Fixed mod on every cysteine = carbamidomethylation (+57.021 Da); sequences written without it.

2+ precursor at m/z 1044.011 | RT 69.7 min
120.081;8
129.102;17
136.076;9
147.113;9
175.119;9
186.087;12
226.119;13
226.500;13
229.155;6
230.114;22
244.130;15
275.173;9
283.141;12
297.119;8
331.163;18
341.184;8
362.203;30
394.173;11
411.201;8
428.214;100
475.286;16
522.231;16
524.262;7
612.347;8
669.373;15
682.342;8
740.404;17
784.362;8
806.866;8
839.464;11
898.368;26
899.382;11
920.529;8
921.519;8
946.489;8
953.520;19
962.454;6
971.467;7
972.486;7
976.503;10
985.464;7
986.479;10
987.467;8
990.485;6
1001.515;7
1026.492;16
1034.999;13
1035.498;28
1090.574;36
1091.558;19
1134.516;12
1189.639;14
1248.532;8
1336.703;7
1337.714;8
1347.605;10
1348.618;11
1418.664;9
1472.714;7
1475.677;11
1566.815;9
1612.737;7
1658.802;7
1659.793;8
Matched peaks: 147.113 [y1 +K] | 275.173 [y3 +GA] | 362.203 [y4 +S] | 669.373 [y7 +VHA] | 740.404 [y8 +A] | 839.464 [y9 +V] | 953.520 [y10 +N] | 1090.574 [y11 +H] | 1189.639 [y12 +V] | 1336.703 [y13 +F] | 394.173 [b4] | 522.231 [b5 +Q] | 898.368 [b8 +DNF] | 1134.516 [b10 +VH] | 1248.532 [b11 +N] | 1347.605 [b12 +V] | 1418.664 [b13 +A] | 129.102 [y1-H2O] | 962.454 [b19-NH3++] | 1034.999 [parent-H2O++] | 1035.498 [parent-NH3++] | 283.141 [internal PGQ] | 411.201 [internal PGQQ] | 120.081 [immonium F] | 1337.714 [y13 M+1] | 1348.618 [b12 M+1]
What it could be:
1. (pyro)-QPGQQDNFVHNVAVHASGAK: 99%
Chemical formula: C90H135N29O29
Monoisotopic mass: 2085.9980 Da
Share of listed intensity explained: 44%
Source protein: Catalase (CAT1_1, A0ABP0BKH6)
Location: 459-478
Order not shown by the fragments: Q1-Q4, D6-N7, V14-A16, G18-A19

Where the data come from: In terms of species, the sample is from Sporothrix sp. EVs lyophilized, bead-lysed in 8 M urea, reduced (DTT), alkylated (iodoacetamide), trypsin-digested, stage-tip desalted; nanoLC C18 90-min gradient on Orbitrap Exploris 480, DDA with HCD. Enzymatic digestion was performed using trypsin. MS2 spectra: HCD, acquired on Orbitrap Exploris 480.